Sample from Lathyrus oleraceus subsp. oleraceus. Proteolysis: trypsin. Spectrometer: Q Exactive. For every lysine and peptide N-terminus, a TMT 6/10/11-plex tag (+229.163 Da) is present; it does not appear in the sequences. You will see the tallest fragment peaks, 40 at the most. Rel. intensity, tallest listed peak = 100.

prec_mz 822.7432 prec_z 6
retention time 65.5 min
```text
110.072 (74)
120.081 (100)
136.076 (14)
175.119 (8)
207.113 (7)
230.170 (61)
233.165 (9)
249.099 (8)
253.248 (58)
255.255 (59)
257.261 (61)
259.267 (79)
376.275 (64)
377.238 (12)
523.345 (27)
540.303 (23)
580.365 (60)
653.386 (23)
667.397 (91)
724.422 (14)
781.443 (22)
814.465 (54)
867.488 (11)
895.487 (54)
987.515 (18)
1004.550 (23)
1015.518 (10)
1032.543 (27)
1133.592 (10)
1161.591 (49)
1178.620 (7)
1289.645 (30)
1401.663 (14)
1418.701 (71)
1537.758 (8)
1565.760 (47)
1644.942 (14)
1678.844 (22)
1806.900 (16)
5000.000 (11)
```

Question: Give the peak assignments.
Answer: 110.072 is immonium H; 120.081 is immonium F; 136.076 is immonium Y; 230.170 is intact tag; 376.275 is y1; 377.238 is b1; 523.345 is y2; 540.303 is b2; 580.365 is y3; 653.386 is b3; 667.397 is y4; 724.422 is b4; 781.443 is b5; 814.465 is y5; 867.488 is a6; 895.487 is b6; 1004.550 is a7; 1015.518 is b7-NH3; 1032.543 is b7; 1133.592 is a8; 1161.591 is b8; 1289.645 is b9; 1401.663 is b10-NH3; 1418.701 is b10; 1537.758 is a11; 1565.760 is b11; 1678.844 is b12; 1806.900 is b13

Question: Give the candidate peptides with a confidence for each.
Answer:
- FYLAGNHEQEFLQYQHQQGGKQEQENEGNNIFSGFK | almost certain